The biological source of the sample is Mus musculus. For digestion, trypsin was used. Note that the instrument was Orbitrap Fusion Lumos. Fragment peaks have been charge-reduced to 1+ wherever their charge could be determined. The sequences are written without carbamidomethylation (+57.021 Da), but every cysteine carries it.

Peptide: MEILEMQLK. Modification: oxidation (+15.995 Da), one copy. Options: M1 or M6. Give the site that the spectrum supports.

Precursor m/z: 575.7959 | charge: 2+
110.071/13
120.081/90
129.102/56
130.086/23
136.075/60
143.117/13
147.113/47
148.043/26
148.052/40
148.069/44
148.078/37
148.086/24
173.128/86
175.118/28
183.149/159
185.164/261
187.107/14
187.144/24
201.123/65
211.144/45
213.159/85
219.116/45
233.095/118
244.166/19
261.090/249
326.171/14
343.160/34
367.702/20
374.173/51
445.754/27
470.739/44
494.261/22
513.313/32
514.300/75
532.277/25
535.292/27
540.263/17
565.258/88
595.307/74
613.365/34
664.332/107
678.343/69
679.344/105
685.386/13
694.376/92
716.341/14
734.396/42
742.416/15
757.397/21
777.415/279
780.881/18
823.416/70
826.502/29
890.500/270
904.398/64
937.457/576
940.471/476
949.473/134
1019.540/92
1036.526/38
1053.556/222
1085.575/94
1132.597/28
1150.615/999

With the modification on M6 there is a fit to b2 at 261.090, y6 at 777.415 and y7 at 890.500; with it on M1 there is not. Answer: M6 (MEILEM(+15.99)QLK).

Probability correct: 99%
Annotation:
129.102,y1-H2O
130.086,y1-NH3
147.113,y1
233.095,a2
261.090,b2
374.173,b3
445.754,y7^2
535.292,y4
664.332,y5
777.415,y6
826.502,y7-CH4SO
890.500,y7
1019.540,y8